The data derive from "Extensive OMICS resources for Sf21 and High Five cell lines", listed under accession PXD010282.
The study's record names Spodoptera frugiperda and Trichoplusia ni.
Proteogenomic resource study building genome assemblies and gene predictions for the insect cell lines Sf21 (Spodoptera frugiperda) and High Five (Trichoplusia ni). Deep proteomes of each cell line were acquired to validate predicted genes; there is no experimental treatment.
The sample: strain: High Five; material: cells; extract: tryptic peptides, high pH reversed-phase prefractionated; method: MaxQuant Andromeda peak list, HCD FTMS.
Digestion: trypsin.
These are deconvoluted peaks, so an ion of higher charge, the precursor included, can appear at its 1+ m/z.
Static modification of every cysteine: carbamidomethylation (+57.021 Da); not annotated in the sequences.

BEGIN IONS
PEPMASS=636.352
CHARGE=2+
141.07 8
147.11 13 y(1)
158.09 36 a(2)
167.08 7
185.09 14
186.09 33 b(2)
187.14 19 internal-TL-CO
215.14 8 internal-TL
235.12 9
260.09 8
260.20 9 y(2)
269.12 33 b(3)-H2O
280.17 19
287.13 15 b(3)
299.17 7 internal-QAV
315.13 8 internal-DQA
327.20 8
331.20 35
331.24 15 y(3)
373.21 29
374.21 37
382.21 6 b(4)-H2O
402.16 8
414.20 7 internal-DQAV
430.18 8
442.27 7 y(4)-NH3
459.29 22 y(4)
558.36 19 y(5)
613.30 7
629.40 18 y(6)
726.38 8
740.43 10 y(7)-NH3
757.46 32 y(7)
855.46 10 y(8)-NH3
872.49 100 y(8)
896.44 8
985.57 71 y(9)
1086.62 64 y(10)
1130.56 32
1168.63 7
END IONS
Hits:
- NATLDQAVQALK (99%)
Mods: none; Elemental formula: C54H94N16O19; Explained intensity: 69%; Backbone bonds with an ion: 10 of 11; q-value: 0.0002; Neutral mass: 1270.689 Da